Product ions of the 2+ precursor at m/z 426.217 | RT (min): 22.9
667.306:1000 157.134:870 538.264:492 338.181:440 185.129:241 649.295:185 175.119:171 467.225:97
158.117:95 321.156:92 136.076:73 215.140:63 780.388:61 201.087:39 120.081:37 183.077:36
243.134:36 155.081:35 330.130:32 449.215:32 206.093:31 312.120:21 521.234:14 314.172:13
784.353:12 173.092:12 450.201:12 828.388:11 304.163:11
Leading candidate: ALEAEYR (prob. 99%)
PTMs: none
Formula: C37H58N10O13
Monoisotopic mass: 850.4185 Da
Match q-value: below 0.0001
Source protein: Outer membrane lipoprotein-related protein (BruAb1_0625, Q57ED4)
Position in protein: 87-93
Measured neutral mass: 850.419 Da
Residues whose order the peaks leave open: none
Fragment matches: 667.31 y5, 157.13 a2, 538.26 y4, 338.18 y2, 185.13 b2, 649.30 y5-H2O, 175.12 y1, 467.23 y3, 321.16 y2-NH3, 136.08 imm. Y, 215.14 internal-LE-CO, 780.39 y6, 201.09 internal-EA, 183.08 internal-EA-H2O, 243.13 internal-LE, 330.13 internal-EAE, 449.22 y3-H2O, 312.12 internal-EAE-H2O, 521.23 y4-NH3, 314.17 b3, 173.09 internal-EA-CO, 450.20 y3-NH3

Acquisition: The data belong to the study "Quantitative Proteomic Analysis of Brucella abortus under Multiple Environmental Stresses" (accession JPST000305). The sample was prepared from Brucella abortus. Peptides were produced with trypsin as the protease. Acquisition was done on Q Exactive.